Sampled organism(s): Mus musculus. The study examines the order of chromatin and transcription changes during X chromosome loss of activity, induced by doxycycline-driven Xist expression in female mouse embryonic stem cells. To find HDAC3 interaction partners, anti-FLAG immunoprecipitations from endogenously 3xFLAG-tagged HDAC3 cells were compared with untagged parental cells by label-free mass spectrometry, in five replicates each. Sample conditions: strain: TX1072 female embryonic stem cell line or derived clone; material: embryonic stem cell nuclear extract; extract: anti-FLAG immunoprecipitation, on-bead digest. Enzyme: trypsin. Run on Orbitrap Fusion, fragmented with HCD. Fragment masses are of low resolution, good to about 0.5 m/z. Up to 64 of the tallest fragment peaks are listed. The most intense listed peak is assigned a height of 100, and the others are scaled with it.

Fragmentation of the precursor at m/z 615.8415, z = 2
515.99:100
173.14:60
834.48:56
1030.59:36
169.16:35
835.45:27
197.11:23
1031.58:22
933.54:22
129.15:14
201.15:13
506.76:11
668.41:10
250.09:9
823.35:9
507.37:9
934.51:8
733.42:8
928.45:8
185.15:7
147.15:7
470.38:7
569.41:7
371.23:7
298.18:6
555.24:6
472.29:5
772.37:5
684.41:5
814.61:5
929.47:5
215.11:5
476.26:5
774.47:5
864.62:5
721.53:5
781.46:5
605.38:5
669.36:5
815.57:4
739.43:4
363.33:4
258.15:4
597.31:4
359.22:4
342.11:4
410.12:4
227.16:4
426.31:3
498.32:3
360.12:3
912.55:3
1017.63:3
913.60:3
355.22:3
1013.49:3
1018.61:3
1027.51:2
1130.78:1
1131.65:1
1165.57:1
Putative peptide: SIPVTQELICK
Estimated confidence: 99%
Modifications: none
Elemental formula: C54H95N13O17S
Calculated monoisotopic mass: 1229.6690 Da
Precursor error: -0.4 ppm
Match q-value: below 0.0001
Protein: Inositol 1,4,5-trisphosphate-gated calcium channel ITPR1 (Itpr1, P11881)
Position in protein: 644-654
Precursor neutral mass: 1229.668 Da
Identified fragments: y9^2+ at 515.99 | a2 at 173.14 | y7 at 834.48 | y9 at 1030.59 | y7 13C at 835.45 | y9 13C at 1031.58 | y8 at 933.54 | y1-H2O at 129.15 | b2 at 201.15 | y9-H2O^2+ at 506.76 | y2 at 250.09 | y8 13C at 934.51 | y6 at 733.42 | y1 at 147.15 | a5 at 470.38 | b3 at 298.18 | y4 at 476.26 | y5 at 605.38 | y3 at 363.33 | b5 at 498.32 | y9-NH3 at 1013.49